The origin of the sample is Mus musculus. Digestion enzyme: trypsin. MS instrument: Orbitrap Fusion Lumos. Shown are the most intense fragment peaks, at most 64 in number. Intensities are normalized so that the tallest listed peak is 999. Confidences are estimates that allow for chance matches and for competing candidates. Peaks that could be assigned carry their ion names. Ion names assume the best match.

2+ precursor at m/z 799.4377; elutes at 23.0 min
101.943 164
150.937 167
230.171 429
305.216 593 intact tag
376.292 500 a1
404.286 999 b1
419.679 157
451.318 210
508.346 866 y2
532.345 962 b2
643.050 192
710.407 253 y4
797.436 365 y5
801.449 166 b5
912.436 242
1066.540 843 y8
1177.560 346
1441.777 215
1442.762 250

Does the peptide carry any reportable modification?
Yes: a TMTpro tag on the N-terminus and a TMTpro tag on K10.

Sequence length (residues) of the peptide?
Residues: 10.

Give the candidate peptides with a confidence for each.
1. (tmtpro)-VQPGDSSDGK(tmtpro) [firm]

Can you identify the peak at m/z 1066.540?
What appears at m/z 1066.540 is y8, namely the last 8 residues (PGDSSDGK), charge 1+.

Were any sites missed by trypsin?
No site was missed.

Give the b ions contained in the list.
b1, b2 and b5.

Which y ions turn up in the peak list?
y2, y4, y5 and y8.